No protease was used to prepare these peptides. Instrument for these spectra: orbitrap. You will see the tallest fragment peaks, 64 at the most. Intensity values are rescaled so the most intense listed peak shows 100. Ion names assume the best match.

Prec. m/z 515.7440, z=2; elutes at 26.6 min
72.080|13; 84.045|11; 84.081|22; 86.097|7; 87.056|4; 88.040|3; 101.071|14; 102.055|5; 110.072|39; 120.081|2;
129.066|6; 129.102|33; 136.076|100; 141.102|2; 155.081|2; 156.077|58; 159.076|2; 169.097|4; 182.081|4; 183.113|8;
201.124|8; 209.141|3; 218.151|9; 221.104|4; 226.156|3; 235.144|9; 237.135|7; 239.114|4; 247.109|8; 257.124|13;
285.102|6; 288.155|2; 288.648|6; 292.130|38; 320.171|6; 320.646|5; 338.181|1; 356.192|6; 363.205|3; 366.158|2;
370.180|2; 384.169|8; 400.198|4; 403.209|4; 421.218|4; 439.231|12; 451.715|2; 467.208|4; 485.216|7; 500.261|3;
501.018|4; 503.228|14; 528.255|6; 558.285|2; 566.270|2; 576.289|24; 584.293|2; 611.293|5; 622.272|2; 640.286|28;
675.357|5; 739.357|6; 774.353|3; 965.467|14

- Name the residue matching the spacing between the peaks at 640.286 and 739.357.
  A residue mass of 99.068, that of valine (V), matches the observed gap of 99.071.

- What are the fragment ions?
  {"136.08": "Y immonium", "156.08": "y1", "110.07": "H immonium", "292.13": "b3", "640.29": "y5", "576.29": "y5-CH4SO", "101.07": "a2", "503.23": "y4", "257.12": "y2", "72.08": "V immonium", "439.23": "y4-CH4SO", "201.12": "int(VT)", "183.11": "int(VT-H2O)", "384.17": "int(VHM[Oxidation])", "247.11": "int(M[Oxidation]V)", "237.14": "int(VH)", "485.22": "y4-H2O", "528.26": "b5", "288.65": "y5-CH4SO^2", "739.36": "y6", "285.10": "int(HM[Oxidation])", "356.19": "y3", "129.07": "b2", "675.36": "y6-CH4SO", "320.65": "y5^2", "611.29": "b6-CH4SO", "400.20": "int(YVH)", "239.11": "y2-H2O", "209.14": "int(VH-CO)", "774.35": "b7", "500.26": "a5", "451.72": "y7^2", "370.18": "y6^2", "622.27": "y5-H2O", "338.18": "y3-H2O"}

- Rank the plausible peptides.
  GAYVHM[Oxidation]VTH - 99%

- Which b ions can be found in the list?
  b2, b3, b5 and b7.

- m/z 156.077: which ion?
  The signal at m/z 156.077 is annotated y1: the last residue (H), charge 1+.

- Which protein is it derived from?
  Bax inhibitor 1 (TMBIM6, P55061), residues 44 to 52.